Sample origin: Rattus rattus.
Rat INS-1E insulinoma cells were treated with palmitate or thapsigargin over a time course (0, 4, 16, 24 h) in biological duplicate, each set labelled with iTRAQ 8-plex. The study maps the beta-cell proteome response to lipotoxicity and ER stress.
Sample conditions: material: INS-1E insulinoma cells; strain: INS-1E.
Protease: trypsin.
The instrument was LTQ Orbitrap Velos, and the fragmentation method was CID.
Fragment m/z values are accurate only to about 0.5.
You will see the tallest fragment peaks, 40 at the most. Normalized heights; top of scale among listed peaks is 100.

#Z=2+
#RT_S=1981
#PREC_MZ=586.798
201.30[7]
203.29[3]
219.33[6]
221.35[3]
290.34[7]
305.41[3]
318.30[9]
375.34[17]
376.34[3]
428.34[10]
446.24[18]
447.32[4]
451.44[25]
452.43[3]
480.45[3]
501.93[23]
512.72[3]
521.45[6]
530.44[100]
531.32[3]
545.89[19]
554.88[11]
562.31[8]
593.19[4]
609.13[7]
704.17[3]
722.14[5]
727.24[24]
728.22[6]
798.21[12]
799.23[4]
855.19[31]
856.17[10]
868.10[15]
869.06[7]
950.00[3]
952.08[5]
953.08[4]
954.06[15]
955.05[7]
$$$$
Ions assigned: 451.44 (y1); 727.24 (y3); 798.21 (y4); 855.19 (y5); 501.93 (y6^2); 530.44 (y7^2); 318.30 (b3); 375.34 (b4); 446.24 (b5); 593.19 (b6); 722.14 (b7); 562.31 (y2-H2O); 704.17 (b7-H2O); 290.34 (a3); 428.34 (y5^2 or b5-H2O); 376.34 (b4+i); 447.32 (b5+i); 452.43 (y1+i); 728.22 (y3+i); 799.23 (y4+i); 856.17 (y5+i)
Rank 1: (ac)-AGFGAM(ox)EK(itraq8)
Assignment confidence: 0.99
PTMs: acetylation on the N-terminus, oxidation on M6 and an iTRAQ 8-plex tag on K8
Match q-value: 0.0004